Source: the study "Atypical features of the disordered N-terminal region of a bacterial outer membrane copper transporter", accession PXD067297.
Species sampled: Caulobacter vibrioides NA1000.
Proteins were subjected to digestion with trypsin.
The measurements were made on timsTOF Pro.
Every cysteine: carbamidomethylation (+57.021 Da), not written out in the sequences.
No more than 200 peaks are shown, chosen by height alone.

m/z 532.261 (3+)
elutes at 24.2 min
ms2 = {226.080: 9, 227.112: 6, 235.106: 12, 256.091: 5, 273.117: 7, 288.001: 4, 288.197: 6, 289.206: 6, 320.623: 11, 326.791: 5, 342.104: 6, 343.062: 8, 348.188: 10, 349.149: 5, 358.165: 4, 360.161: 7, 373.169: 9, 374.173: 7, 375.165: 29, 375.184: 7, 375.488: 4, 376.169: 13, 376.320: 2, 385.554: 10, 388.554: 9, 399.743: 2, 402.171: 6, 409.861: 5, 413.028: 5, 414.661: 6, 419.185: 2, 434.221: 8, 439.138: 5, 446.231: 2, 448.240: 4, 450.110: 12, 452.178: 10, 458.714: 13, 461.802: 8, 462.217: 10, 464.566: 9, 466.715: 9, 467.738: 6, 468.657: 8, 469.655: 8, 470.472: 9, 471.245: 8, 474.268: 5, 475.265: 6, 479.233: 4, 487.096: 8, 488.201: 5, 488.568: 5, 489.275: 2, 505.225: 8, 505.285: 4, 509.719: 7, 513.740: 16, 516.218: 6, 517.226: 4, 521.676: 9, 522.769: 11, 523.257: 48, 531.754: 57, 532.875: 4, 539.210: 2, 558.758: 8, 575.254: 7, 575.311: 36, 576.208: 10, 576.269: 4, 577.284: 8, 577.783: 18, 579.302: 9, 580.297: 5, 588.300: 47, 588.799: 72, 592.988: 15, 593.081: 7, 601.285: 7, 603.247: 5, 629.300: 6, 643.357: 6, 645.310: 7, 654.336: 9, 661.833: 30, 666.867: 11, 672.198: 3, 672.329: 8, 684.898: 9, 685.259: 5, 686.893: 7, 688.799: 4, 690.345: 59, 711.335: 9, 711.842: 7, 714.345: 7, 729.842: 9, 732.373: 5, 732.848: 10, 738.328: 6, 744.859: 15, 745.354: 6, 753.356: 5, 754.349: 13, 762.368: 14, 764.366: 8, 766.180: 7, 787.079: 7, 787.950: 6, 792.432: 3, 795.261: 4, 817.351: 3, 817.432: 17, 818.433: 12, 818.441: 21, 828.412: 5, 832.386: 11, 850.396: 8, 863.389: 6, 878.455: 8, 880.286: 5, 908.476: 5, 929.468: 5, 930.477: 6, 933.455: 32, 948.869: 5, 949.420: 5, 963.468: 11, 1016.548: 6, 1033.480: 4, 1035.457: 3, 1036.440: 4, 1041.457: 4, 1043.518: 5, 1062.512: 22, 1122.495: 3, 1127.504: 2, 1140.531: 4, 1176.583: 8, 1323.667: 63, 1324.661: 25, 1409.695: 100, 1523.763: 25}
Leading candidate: ANSFIEDKDTGELR (high)
Molecular formula: C67H107N19O26
Bond coverage: 10 of 13
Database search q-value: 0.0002
Source protein: Large ribosomal subunit protein bL32 (rpmF, B8GW65)
Protein positions: 24-37
Species: Caulobacter vibrioides
Measured neutral mass: 1593.761 Da
Ions assigned:
- b3-NH3, 256.091
- b3, 273.117
- int(NSF), 349.149
- b4-H2O, 402.171
- y8-NH3++, 458.714
- y4, 474.268
- int(EDKD), 488.201
- y5, 575.311
- y10-H2O++, 579.302
- y10++, 588.300
- y11++, 661.833
- y6-H2O, 672.329
- y6, 690.345
- y13-H2O++, 753.356
- y13++, 762.368
- y7, 818.441
- y8, 933.455
- y9, 1062.512
- y12, 1409.695
- y13, 1523.763